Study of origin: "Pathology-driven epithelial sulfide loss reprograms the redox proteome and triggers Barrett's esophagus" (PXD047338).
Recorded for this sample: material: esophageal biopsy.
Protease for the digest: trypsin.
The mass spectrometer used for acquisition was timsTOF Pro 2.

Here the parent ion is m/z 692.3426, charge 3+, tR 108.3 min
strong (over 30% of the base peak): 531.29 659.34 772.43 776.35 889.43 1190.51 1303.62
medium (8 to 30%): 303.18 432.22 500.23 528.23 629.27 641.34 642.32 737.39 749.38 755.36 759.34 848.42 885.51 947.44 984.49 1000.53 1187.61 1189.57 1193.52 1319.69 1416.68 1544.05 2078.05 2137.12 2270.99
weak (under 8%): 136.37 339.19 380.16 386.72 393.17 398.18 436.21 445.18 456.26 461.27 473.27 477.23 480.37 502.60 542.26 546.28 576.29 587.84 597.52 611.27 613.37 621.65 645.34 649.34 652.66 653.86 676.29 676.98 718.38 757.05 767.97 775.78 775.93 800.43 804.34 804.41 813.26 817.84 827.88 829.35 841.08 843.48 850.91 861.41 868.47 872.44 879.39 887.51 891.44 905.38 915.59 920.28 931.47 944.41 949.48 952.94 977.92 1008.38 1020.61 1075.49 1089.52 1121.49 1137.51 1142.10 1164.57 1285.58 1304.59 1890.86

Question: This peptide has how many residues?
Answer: Residues: 18.

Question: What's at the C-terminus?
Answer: R, that is, arginine.

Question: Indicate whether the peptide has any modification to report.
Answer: None to report.

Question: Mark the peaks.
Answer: {"y2 +QR": 303.18, "y3 +E": 432.22, "y4 +V": 531.29, "y5 +Q": 659.34, "y6 +L": 772.43, "y6 2+": 386.72, "y7 +L": 885.51, "y8 +D": 1000.53, "b5": 500.23, "b6 +E": 629.27, "b7 +F": 776.35, "b8 +L": 889.43, "b10 +GE": 1075.49, "b11 +D": 1190.51, "b13 +LL": 1416.68, "y5-H2O": 641.34, "y5-NH3": 642.32, "b6-H2O": 611.27, "b12-H2O": 1285.58}

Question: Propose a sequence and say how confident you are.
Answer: TPETAEFLGEDLLQVEQR, 0.99

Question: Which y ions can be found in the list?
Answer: y2, y3, y4, y5, y6, y7 and y8.